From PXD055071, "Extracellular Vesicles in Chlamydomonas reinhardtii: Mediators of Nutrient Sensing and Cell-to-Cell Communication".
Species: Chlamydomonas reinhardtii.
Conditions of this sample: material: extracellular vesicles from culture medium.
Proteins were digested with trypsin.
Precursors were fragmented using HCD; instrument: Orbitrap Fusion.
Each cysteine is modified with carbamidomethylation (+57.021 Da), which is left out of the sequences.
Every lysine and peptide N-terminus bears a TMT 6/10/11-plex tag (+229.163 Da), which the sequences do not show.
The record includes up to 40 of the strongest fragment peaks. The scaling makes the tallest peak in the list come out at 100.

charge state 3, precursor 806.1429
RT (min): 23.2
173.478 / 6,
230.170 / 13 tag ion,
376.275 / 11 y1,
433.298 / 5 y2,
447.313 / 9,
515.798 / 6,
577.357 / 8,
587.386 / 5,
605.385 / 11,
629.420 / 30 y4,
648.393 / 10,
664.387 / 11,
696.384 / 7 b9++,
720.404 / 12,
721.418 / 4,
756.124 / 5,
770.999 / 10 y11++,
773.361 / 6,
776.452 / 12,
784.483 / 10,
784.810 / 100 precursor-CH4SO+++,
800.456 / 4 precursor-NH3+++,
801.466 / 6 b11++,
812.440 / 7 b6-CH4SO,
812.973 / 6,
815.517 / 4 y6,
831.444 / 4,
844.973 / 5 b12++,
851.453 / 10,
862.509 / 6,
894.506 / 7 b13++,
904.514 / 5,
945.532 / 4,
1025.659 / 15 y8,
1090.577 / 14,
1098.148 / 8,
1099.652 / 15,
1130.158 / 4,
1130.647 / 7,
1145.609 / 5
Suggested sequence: GM(ox)EVVDTGKPLSVPVGK [probable]
Modified residues: oxidation on M2
Calculated mass: 2415.4016 Da
Bond coverage: 7 of 16